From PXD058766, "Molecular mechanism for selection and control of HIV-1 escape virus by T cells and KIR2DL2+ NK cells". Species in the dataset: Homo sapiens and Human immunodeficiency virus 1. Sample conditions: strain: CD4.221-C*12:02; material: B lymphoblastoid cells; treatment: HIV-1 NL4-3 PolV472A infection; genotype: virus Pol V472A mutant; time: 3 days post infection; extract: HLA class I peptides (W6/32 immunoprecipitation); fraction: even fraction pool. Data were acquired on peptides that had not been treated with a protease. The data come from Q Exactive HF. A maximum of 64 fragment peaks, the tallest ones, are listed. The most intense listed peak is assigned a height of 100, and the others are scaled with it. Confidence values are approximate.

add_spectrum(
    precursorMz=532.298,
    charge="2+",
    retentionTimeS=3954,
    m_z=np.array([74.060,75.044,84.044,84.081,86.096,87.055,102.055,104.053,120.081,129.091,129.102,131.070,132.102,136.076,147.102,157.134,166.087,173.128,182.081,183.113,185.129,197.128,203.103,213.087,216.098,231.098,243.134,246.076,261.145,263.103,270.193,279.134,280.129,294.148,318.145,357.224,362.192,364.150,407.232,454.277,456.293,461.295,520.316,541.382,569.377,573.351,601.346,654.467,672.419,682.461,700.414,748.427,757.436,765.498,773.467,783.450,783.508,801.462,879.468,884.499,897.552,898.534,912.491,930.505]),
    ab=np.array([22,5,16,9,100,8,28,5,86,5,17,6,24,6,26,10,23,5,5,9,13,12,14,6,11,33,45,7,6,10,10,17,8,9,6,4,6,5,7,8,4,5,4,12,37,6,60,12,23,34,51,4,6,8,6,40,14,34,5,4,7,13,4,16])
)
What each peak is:
y2 +KM[Oxidation] 294.148
y3 +L 407.232
y4 +I 520.316
y6 +DL 748.427
y7 +M 879.468
b2 +IA 185.129
y1-CH4SO 102.055
a2 157.134
imm. K-NH3 84.081
imm. L/I 86.096
imm. M 104.053
Sequence: IAMDLILKM[Oxidation] 0.99
Modifications: oxidation on M9 | Elemental formula: C47H86N10O13S2 | Calculated mass: 1062.5817 Da | Bond coverage: 5 of 8 | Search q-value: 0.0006 | Organism: Homo sapiens | Residues the ladder does not order: I1-A2, D4-L5, K8-M9
Likely interfering peptide: SLRVIITNF/2 at m/z 531.82, with y1 166.087, y2 280.129, b3 357.224, b4 456.293, b5 569.377, b6 682.461, b7 783.508, b8 897.552